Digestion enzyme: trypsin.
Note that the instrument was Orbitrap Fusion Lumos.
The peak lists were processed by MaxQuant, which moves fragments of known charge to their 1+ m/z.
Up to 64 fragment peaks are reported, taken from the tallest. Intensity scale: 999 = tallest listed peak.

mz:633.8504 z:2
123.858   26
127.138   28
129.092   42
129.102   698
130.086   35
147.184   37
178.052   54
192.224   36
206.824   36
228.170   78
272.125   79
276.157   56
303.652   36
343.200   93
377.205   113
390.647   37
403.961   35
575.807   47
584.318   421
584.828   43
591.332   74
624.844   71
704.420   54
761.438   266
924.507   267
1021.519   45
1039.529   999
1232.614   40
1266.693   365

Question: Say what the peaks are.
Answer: y2 +EK at 276.157; y3 +T at 377.205; y5 +TL at 591.332; y6 +L at 704.420; y7 +G at 761.438; y8 +Y at 924.507; y9 +D at 1039.529; y10++ +K at 584.318; b2 +VK at 228.170; b3 +D at 343.200; y1-H2O at 129.102; y1-NH3 at 130.086; y9-H2O at 1021.519; y10-NH3++ at 575.807; prec-H2O++ at 624.844; prec at 1266.693

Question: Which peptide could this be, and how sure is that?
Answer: VKDYGLTLTEK (0.99)

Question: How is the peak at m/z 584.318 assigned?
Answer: That's y10++ at m/z 584.318, in other words the last 10 residues (KDYGLTLTEK), charge 2+.